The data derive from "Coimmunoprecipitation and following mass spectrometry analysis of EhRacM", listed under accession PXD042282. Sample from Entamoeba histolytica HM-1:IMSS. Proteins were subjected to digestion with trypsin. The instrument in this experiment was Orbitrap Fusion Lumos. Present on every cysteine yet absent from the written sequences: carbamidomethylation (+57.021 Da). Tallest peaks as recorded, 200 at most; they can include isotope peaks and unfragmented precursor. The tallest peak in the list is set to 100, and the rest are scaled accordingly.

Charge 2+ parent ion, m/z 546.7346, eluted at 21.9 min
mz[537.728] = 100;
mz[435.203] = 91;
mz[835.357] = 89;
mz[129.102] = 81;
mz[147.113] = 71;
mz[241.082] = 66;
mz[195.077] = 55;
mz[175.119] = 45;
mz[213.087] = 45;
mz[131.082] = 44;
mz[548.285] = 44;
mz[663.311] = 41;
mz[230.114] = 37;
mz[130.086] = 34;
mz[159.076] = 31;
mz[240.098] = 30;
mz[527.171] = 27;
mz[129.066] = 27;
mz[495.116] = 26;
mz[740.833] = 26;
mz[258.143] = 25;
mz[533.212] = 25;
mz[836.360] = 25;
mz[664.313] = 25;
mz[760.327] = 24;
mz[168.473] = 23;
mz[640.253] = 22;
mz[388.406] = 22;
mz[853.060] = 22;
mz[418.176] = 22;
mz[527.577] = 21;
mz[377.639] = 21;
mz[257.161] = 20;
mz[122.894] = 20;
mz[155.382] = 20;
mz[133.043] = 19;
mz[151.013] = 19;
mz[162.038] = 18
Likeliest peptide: QEGDDLCQK
Confidence in the match: very strong
Next best: nothing close
Formula: C42H69N13O19S
Share of listed intensity explained: 61%
Bond coverage: 4 of 8
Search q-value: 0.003
Observed mass: 1091.455 Da
Order not fixed by the main ion series: Q1-E2, G3-D4, D5-L6, C7-Q8
Peak labels:
ion	m/z
y1	147.113
y3	435.203
y5	663.311
y7	835.357
y7(2+)	418.176
y1-H2O	129.102
y1-NH3	130.086
y2-H2O	257.161
y2-NH3	258.143
y6-H2O	760.327
b2-H2O	240.098
b2-NH3	241.082
b5-H2O	527.171
b6-H2O	640.253
a2	230.114
p-H2O(2+)	537.728
C(cam) immonium	133.043
y5 M+1	664.313
y7 M+1	836.360